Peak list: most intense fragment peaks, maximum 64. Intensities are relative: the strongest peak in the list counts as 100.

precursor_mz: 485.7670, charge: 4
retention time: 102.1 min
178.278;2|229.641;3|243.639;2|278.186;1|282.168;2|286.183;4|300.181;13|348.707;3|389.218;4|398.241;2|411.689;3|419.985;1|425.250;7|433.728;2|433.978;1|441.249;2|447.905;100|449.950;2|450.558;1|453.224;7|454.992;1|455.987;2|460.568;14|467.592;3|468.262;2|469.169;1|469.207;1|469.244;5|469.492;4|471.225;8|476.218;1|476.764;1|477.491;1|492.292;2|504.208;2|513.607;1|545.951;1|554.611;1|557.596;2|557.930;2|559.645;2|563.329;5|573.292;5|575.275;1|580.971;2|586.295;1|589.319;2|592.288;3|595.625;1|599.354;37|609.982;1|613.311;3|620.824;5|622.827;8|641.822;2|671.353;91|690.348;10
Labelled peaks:
- 573.292: y9++
- 622.827: y10++ +V
- 671.353: y11++ +P
- 447.905: y11+++
- 389.218: b3 +KYP
- 243.639: b4++ +P
- 599.354: b5 +L
- 300.181: b5++
- 348.707: b6++ +P
- 398.241: b7++ +V
- 513.607: b13+++
- 589.319: b15+++ +IN
- 468.262: b4-H2O
- 469.244: b4-NH3
Candidate sequences:
1. KYPPLPVDKLEEEINR | 0.90
Mods: none
Chemical formula: C88H142N22O27
Intensity explained: 69%
Bonds covered: 7 of 15
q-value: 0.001
Protein's organism: Mus musculus
Observed mass: 1939.039 Da

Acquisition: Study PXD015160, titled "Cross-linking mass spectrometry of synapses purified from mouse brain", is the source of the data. Organism: Mus musculus. Experimental condition: material: hippocampal synaptosomes; treatment: DSSO cross-linking. Digestion enzyme: trypsin. How were the spectra acquired? On LTQ Orbitrap, using CID.